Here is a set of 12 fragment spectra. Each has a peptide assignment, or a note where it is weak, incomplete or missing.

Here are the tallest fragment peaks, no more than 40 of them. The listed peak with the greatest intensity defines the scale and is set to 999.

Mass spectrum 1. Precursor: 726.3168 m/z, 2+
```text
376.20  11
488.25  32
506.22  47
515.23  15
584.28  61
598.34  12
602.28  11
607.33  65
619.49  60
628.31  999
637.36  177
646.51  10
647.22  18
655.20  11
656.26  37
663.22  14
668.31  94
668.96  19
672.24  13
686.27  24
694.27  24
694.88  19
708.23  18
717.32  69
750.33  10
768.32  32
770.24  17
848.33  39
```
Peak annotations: none
ID: no reliable match

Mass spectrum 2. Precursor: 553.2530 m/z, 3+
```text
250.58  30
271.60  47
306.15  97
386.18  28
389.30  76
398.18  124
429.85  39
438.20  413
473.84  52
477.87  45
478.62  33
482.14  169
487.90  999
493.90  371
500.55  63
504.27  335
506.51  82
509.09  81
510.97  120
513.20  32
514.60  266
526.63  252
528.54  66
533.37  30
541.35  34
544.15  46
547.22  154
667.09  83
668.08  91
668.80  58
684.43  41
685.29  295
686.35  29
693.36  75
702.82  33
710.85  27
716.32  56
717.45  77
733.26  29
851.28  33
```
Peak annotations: 685.29 (y(5)); 386.18 (b(1)); 306.15 (b(3)-H3PO4++); 438.20 (b(5)-H3PO4++); 693.36 (b(9)-H3PO4++); 547.22 (parent-H2O+++); 686.35 (y(5) iso1)
ID: (+229.16)-RRS(+79.97)PS(+79.97)PYYSR (fairly high, 90%) or (+229.16)-RRS(+79.97)PSPYYS(+79.97)R (very low, 5%)
Formula: C63[13C]4H107N20[15N]O24P2; Monoisotopic mass: 1656.7378 Da; Error: -0.4 ppm; Intensity explained: 22%

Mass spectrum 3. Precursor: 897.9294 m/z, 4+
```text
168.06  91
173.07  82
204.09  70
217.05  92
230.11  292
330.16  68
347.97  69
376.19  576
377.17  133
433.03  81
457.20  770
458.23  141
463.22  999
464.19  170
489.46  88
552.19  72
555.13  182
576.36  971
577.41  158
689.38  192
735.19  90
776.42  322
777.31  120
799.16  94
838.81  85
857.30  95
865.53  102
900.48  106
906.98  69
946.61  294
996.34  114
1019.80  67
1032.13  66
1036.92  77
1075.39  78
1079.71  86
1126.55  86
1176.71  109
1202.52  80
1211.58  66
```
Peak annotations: none
ID: unknown

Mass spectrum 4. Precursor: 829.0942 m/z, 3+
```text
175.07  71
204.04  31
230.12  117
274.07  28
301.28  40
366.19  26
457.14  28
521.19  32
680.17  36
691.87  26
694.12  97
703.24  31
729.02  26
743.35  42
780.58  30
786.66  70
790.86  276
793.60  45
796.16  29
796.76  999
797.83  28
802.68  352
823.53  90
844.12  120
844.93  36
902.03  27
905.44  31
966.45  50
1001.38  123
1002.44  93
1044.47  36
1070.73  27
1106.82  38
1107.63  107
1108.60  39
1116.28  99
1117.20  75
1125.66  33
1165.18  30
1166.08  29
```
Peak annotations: none
ID: no peptide assigned

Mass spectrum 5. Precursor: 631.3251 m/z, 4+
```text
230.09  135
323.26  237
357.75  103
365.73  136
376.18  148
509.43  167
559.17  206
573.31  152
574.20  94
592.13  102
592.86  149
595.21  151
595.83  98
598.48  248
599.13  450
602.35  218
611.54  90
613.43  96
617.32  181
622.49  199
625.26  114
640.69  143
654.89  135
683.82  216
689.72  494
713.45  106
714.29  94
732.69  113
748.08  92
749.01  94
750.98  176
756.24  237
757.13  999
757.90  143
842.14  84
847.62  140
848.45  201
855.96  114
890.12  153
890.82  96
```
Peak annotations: 376.18 (y(1)); 323.26 (y(3)++); 689.72 (y(9)++); 848.45 (y(12)++); 365.73 (b(4)++); 573.31 (b(8)++); 654.89 (b(9)++); 748.08 (b(11)++); 855.96 (b(13)++)
ID: (+229.16)-SQERPGNFYVSSES(+79.97)IRK(+229.16) (fairly high, 90%) or (+229.16)-SQERPGNFYVSS(+79.97)ESIRK(+229.16) (very low, 5%)
Formula: C101[13C]8H175N28[15N]2O36P; Monoisotopic mass: 2521.2732 Da; Error: -0.8 ppm; Intensity explained: 23%; Protein's organism: Homo sapiens

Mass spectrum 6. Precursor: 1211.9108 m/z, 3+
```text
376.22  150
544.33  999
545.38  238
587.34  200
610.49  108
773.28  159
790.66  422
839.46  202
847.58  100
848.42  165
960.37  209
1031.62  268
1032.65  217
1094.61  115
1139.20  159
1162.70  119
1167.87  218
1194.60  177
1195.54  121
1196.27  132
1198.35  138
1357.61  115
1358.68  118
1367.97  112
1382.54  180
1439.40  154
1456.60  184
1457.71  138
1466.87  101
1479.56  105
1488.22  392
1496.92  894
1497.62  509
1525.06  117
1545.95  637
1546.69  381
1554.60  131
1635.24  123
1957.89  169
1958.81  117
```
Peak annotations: none
ID: no reliable match

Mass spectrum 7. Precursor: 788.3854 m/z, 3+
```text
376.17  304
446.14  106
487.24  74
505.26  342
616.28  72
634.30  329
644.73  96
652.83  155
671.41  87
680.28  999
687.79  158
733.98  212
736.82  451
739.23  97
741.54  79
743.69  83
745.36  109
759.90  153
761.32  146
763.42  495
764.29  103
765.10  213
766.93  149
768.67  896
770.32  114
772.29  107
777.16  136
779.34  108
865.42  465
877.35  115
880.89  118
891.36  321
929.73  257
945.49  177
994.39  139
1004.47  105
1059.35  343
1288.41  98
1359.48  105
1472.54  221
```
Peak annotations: 376.17 (y(1)); 505.26 (y(2)); 634.30 (y(3)); 763.42 (y(4)); 891.36 (y(5)); 446.14 (y(5)++); 1004.47 (y(6)); 652.83 (y(9)++); 766.93 (y(11)++); 1059.35 (b(7)); 1288.41 (b(9)); 644.73 (b(9)++); 1359.48 (b(10)); 680.28 (b(10)++); 1472.54 (b(11)); 736.82 (b(11)++); 865.42 (b(13)++); 929.73 (b(14)++); 994.39 (b(15)++); 487.24 (y(2)-H2O); 616.28 (y(3)-H2O); 745.36 (y(4)-H2O); 671.41 (b(10)-H2O++); 687.79 (b(11)-H3PO4++); 880.89 (b(14)-H3PO4++); 945.49 (b(15)-H3PO4++); 764.29 (y(4) iso1)
ID: (+229.16)-SYSS(+79.97)PDITQAIQEEEK(+229.16) (medium, 65%) or (+229.16)-SYS(+79.97)SPDITQAIQEEEK(+229.16) (very low, 25%) or (+229.16)-S(+79.97)YSSPDITQAIQEEEK(+229.16) (very low, 10%)
Protein's organism: Homo sapiens

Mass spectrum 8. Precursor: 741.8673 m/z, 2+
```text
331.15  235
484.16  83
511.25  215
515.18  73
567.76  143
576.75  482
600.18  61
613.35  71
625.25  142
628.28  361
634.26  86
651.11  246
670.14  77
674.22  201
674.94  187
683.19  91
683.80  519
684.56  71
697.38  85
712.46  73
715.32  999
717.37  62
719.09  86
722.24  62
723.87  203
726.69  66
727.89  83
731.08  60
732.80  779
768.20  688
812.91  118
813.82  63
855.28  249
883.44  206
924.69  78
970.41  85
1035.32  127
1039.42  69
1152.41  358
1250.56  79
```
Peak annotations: 600.18 (y(5)); 768.20 (y(7)); 855.28 (y(8)); 1152.41 (y(11)); 331.15 (b(1)); 515.18 (b(3)); 628.28 (b(4)); 715.32 (b(5)); 883.44 (b(7)); 970.41 (b(8)); 1250.56 (b(10)); 670.14 (y(7)-H3PO4); 697.38 (b(5)-H2O); 1039.42 (b(9)-H3PO4); 732.80 (parent-H2O++)
ID: (+229.16)-TPSLSPASS(+79.97)LDV (medium, 80%) or (+229.16)-TPSLSPAS(+79.97)SLDV (very low, 20%)
Protein's organism: Homo sapiens

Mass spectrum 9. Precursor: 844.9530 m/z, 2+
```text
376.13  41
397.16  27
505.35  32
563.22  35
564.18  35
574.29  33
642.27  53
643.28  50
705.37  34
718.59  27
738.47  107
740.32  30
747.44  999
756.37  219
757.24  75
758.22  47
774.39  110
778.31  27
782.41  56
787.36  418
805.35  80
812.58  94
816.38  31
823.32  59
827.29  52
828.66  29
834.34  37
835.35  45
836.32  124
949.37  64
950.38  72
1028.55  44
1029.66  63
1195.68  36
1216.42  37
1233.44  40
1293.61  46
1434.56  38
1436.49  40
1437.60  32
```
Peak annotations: none
ID: unknown

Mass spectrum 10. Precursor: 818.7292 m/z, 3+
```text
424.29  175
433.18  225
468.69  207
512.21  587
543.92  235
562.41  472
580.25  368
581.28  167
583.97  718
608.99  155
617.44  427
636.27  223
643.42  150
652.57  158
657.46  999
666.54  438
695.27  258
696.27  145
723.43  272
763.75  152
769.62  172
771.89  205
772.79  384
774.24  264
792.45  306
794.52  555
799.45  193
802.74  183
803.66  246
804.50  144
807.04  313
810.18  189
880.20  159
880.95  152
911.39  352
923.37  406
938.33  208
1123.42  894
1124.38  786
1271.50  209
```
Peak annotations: 433.18 (y(2)); 580.25 (y(3)); 695.27 (y(4)); 810.18 (y(5)); 911.39 (y(6)); 1123.42 (y(8)); 562.41 (y(8)++); 636.27 (y(9)++); 923.37 (y(15)++); 468.69 (b(7)++); 666.54 (b(10)++); 772.79 (b(12)++); 880.20 (b(14)++); 938.33 (b(15)++); 512.21 (b(3)-H3PO4); 543.92 (b(9)-H3PO4++); 617.44 (b(10)-H3PO4++); 657.46 (b(10)-H2O++); 723.43 (b(12)-H3PO4++); 763.75 (b(12)-NH3++ or b(12)-H2O++); 581.28 (y(3) iso1); 1124.38 (y(8) iso1)
ID: (+229.16)-RGS(+79.97)PSAAFTFPDTDDFGK(+229.16) (medium, 75%) or (+229.16)-RGSPS(+79.97)AAFTFPDTDDFGK(+229.16) (very low, 15%) or (+229.16)-RGSPSAAFT(+79.97)FPDTDDFGK(+229.16) (very low, 10%)
Protein's organism: Homo sapiens

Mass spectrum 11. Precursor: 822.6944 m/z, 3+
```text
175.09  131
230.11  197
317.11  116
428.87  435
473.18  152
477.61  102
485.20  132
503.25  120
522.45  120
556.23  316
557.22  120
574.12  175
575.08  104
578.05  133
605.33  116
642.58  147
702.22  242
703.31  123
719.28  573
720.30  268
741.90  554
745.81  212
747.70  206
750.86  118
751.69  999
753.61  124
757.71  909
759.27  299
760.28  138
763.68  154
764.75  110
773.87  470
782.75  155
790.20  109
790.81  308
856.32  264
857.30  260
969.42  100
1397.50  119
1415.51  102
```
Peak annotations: 175.09 (y(1)); 477.61 (y(7)++); 317.11 (b(1)); 503.25 (b(2)); 574.12 (b(3)); 702.22 (b(4)); 759.27 (b(5)); 719.28 (y(6)-H3PO4); 856.32 (y(7)-H3PO4); 428.87 (y(7)-H3PO4++); 969.42 (y(8)-H3PO4); 747.70 (b(11)-H2O++); 556.23 (y(5)-H3PO4 or b(3)-H2O); 790.20 (parent-H3PO4+++); 703.31 (b(4) iso1); 720.30 (y(6)-H3PO4 iso1); 760.28 (b(5) iso1)
ID: (+229.16)-SWAQGSS(+79.97)EQELHYAS(+79.97)LQR (low, 55%) or (+229.16)-SWAQGS(+79.97)SEQELHYAS(+79.97)LQR (low, 45%)
Protein's organism: Homo sapiens

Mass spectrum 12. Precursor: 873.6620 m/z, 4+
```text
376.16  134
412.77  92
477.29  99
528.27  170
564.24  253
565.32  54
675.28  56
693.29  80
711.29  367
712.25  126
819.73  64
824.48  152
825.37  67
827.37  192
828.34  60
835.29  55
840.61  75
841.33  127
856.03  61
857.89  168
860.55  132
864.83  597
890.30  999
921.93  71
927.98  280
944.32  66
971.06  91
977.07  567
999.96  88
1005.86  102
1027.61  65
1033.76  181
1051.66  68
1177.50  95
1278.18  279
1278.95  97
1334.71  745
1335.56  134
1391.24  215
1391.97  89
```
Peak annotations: none
ID: not identified

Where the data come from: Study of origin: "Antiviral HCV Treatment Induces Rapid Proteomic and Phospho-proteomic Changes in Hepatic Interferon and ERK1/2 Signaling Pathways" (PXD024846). Organism of origin: Homo sapiens. MS instrument: Orbitrap Fusion. Fragments were measured at unit resolution, so match them within 0.5 m/z.